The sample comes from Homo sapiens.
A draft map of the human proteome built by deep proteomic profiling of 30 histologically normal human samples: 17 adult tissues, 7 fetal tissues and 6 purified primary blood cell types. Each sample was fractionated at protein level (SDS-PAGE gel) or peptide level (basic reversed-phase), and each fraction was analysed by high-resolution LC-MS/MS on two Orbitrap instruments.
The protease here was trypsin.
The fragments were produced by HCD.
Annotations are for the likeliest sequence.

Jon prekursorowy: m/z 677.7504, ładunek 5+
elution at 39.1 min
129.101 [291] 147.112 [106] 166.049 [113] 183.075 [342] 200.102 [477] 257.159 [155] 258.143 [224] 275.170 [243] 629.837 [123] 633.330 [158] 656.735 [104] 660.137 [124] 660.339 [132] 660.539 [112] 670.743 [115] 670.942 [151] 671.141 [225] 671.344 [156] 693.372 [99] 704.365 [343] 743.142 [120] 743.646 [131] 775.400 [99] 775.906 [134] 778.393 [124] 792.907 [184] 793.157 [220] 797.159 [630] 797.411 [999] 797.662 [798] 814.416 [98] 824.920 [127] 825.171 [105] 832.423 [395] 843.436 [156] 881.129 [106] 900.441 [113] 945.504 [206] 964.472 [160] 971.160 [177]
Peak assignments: y1 +K at 147.112 | y2 +Q at 275.170 | y5 +SRD at 633.330 | y6 +A at 704.365 | y7 +Q at 832.423 | y8 +L at 945.504 | y11^2+ +EAL at 629.837 | y22^3+ at 843.436 | y23^3+ +L at 881.129 | b2 +AQ at 200.102 | b17^2+ at 964.472 | y1-H2O at 129.101 | y2-H2O at 257.159 | y2-NH3 at 258.143 | y7-H2O at 814.416 | b2-NH3 at 183.075
Sequences that fit:
1. AQSEAEKLAKERQEAEEAKEALLQASRDQK	0.90
Modified residues: none | Formula: C140H238N44O53 | Calculated mass: 3383.7281 Da | Precursor mass error: -3.7 ppm | Matched intensity: 40% | Cleavages seen: 11 of 29 | Protein match: Moesin (MSN, P26038) | Measured neutral mass: 3383.716 Da | Order taken from the database: A1-Q2, S3-K7, A9-E17, A18-K19, E20-L22, S26-D28